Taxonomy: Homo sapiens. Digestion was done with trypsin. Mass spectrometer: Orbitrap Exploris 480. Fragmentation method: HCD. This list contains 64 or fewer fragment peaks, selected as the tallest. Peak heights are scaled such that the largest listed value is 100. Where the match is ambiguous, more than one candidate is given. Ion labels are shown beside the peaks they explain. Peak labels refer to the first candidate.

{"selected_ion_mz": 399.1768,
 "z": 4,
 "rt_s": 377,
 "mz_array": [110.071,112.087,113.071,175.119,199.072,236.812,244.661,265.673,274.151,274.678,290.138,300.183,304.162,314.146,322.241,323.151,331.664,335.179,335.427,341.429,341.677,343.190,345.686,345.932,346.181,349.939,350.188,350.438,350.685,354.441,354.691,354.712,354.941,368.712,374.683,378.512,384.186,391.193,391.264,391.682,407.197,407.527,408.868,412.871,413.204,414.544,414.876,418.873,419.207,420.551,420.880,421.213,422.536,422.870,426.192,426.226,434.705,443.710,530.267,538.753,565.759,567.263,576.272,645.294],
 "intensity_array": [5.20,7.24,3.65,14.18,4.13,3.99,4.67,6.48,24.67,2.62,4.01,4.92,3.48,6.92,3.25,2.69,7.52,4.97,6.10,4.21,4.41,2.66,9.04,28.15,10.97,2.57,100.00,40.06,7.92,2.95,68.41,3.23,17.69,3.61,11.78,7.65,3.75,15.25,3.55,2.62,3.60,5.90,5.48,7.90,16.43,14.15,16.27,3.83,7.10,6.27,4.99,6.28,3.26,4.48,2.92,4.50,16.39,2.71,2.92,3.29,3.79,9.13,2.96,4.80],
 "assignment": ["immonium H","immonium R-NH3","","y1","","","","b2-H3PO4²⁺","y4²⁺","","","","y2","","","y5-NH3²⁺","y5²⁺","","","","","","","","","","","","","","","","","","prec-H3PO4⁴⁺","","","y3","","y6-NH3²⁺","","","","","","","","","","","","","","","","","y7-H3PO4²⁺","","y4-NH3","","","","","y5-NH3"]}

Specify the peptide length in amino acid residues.
It has 9 residues.

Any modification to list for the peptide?
Affirmative: a TMTpro tag on the N-terminus, phosphorylation on S1 and phosphorylation on S3.

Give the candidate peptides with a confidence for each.
[+304.2071]-S[+79.9663]RS[+79.9663]HDRSER (almost certain)

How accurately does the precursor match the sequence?
A theoretical m/z of 399.1768 puts the error at -0.1 ppm.

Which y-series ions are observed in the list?
y1, y2, y3, y4 and y5.